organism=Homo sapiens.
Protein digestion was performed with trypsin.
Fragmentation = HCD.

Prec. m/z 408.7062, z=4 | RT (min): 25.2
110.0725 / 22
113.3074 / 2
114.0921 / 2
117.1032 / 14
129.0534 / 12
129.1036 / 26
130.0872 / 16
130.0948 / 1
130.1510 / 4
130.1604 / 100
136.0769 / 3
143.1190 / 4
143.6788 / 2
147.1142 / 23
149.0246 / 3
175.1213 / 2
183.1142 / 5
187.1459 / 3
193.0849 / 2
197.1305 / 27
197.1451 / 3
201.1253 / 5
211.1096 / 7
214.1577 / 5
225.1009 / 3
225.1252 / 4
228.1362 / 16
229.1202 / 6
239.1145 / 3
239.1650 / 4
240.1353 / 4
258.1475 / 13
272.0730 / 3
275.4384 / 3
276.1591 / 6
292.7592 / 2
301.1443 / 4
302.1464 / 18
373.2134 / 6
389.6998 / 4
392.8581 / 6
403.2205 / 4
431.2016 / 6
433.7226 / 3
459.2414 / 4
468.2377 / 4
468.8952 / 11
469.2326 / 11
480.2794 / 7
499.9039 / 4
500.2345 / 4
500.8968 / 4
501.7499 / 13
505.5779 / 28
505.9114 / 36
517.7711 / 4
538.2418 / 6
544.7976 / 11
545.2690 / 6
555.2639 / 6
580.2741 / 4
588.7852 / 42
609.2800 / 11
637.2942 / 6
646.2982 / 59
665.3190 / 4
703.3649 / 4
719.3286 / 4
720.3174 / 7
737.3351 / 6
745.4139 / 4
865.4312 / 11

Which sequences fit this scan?
VQLDSSHKQAMMEK
Estimated confidence: high, 99%
Competing matches: none

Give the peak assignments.
646.2982,y11²⁺
588.7852,y10²⁺
129.1036,y1-H2O
147.1142,y1
110.0725,imm H
228.1362,b2
130.0872,y1-NH3
501.7499,y8²⁺
258.1475,y2-H2O
469.2326,y12³⁺ isotope
468.8952,y12³⁺
865.4312,y7
609.2800,y5
211.1096,b2-NH3
720.3174,y6-NH3
392.8581,y10³⁺
737.3351,y6
637.2942,y11-H2O²⁺
276.1591,y2
538.2418,y4
545.2690,y9²⁺
431.2016,y11³⁺
229.1202,int. LD
201.1253,int. LD-CO
719.3286,y6-H2O
580.2741,y10-NH3²⁺
459.2414,int. KQAM
225.1009,int. SH

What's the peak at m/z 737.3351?
Identity of m/z 737.3351: y6 - the last 6 residues (QAMMEK), charge 1+.